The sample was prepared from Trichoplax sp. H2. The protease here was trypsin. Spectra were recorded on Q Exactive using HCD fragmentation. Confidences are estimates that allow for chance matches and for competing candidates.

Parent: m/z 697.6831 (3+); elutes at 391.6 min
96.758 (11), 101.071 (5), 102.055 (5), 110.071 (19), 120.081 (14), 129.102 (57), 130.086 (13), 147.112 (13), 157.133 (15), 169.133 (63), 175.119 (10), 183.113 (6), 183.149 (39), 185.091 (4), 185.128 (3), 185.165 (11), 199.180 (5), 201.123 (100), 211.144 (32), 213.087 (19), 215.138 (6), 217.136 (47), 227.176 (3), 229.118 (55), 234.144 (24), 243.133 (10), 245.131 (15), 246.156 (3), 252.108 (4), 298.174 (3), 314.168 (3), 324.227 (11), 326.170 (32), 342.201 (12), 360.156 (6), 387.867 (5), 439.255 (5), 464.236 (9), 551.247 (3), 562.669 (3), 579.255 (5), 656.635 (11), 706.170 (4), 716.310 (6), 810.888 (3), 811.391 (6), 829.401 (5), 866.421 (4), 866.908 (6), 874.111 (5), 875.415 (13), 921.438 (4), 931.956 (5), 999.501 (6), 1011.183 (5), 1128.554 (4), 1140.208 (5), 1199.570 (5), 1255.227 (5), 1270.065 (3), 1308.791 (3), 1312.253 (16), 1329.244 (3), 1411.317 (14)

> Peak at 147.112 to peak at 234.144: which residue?
The match is serine (S): gap 87.032, residue mass 87.032.

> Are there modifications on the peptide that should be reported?
No modification to report.

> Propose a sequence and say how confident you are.
DLIEAVNHAEGILHDTESK, near certain

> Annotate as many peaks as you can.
{"y1+": 147.112, "y2+": 234.144, "y4+": 464.236, "y5+": 579.255, "y6+": 716.310, "y7+": 829.401, "y9+": 999.501, "y10+": 1128.554, "y11+": 1199.570, "y15++": 810.888, "y16++": 875.415, "y17++": 931.956, "b2+": 229.118, "b3+": 342.201, "y1-H2O+": 129.102, "y1-NH3+": 130.086, "y7-H2O+": 811.391, "y16-H2O++": 866.421, "y16-NH3++": 866.908, "a2+": 201.123, "internal-IEA": 314.168, "E immonium": 102.055, "H immonium": 110.071}

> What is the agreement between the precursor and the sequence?
Referenced to the computed m/z of 697.6833, the error is -0.3 ppm.